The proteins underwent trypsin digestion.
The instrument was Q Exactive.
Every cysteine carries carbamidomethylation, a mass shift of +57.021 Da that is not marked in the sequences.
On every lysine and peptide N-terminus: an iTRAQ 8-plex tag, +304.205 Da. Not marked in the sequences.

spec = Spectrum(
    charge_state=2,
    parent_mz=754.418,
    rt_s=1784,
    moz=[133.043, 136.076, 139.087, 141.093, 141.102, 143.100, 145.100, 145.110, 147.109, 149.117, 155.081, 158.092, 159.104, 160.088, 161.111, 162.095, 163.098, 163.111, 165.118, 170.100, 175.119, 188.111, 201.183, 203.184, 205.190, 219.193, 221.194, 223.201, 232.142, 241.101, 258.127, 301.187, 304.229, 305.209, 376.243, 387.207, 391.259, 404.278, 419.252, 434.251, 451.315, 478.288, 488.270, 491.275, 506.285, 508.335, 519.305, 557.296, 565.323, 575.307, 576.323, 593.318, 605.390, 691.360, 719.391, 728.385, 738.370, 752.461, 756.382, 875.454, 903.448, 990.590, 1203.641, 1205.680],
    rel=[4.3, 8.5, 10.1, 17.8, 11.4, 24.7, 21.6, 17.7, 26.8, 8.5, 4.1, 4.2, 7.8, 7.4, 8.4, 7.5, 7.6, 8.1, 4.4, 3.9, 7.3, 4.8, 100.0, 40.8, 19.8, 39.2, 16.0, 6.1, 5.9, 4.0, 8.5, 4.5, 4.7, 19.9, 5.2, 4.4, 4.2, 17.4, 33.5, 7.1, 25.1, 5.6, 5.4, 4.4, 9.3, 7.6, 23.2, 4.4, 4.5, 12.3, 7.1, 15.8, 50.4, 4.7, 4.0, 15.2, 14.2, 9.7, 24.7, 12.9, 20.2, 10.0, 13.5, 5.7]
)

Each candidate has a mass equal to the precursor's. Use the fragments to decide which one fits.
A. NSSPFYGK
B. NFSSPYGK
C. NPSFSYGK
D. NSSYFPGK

Candidate D, NSSYFPGK.

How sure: confident
Ion assignments: 136.076 Imm-Y | 305.209 cleaved tag | 391.259 a1+ | 419.252 b1+ | 451.315 y1+ | 478.288 a2+ | 488.270 b2-H2O+ | 506.285 b2+ | 508.335 y2+ | 565.323 a3+ | 575.307 b3-H2O+ | 593.318 b3+ | 605.390 y3+ | 728.385 a4+ | 738.370 b4-H2O+ | 752.461 y4+ | 756.382 b4+ | 875.454 a5+ | 903.448 b5+